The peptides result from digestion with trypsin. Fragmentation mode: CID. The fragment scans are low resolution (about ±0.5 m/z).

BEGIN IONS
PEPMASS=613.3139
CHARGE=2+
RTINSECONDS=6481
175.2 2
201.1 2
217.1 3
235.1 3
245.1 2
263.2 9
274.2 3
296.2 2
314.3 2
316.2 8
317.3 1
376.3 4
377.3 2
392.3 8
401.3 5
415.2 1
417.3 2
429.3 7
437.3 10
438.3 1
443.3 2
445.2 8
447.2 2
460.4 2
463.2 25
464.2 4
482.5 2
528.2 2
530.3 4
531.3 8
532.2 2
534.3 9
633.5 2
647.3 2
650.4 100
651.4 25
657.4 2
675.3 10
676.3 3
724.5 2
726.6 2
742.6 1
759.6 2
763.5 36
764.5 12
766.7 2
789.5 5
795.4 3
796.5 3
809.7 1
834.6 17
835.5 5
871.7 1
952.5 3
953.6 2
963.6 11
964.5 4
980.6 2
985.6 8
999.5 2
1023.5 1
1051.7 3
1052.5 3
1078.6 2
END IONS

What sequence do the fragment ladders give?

Precursor (2+) at m/z 613.3139: neutral mass 1224.613 Da.

y ladder as read from the C-terminus, with water plus a proton (19.018) as the base:
y2 274.2: +255.2 = possibly R + V (order not shown)
y3 437.3: +163.1 = Y
y5 650.4: +213.1 = possibly G + R, or N + V (order not shown)
y6 763.5: +113.1 = L/I
y7 834.6: +71.1 = A
y8 963.6: +129.0 = E
Final y -> MH+: 262.0 = possibly D + F, or D + M(+15.99), or M + M, or V + Y (order not shown)

Start at 1.007 (a proton) and follow the b series from the N-terminus:
b2 263.2: +262.2 = possibly D + F, or D + M(+15.99), or M + M, or V + Y (order not shown)
b3 392.3: +129.1 = E
b4 463.2: +70.9 = A
b6 675.3: +212.1 = possibly D + P, or L/I + V (order not shown)
b7 789.5: +114.2 = N
b8 952.5: +163.0 = Y
b9 1051.7: +99.2 = V
Between the last b ion and the whole peptide (MH+ - H2O): 155.9 = R

From b 675.3, y 650.4 and the neutral mass: 99.1 = V

Result: {262.2}EALVNYVR, incomplete where a mass is shown. Mass does not tell L from I, so L stands for either.

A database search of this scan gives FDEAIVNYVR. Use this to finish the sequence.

262.2: FD, 262.095 by calculation
Calculated mass 1224.614 Da; observed 1224.613 Da.

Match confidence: near certain
Identified fragments: 235.1 [a2] | 245.1 [b2-H2O] | 263.2 [b2] | 274.2 [y2] | 392.3 [b3] | 437.3 [y3] | 438.3 [y3 isotope] | 445.2 [b4-H2O] | 463.2 [b4] | 464.2 [b4 isotope] | 482.5 [y8²⁺] | 534.3 [y4-NH3] | 650.4 [y5] | 651.4 [y5 isotope] | 657.4 [b6-H2O] | 675.3 [b6] | 676.3 [b6 isotope] | 763.5 [y6] | 764.5 [y6 isotope] | 789.5 [b7] | 834.6 [y7] | 835.5 [y7 isotope] | 952.5 [b8] | 953.6 [b8 isotope] | 963.6 [y8] | 964.5 [y8 isotope] | 1051.7 [b9]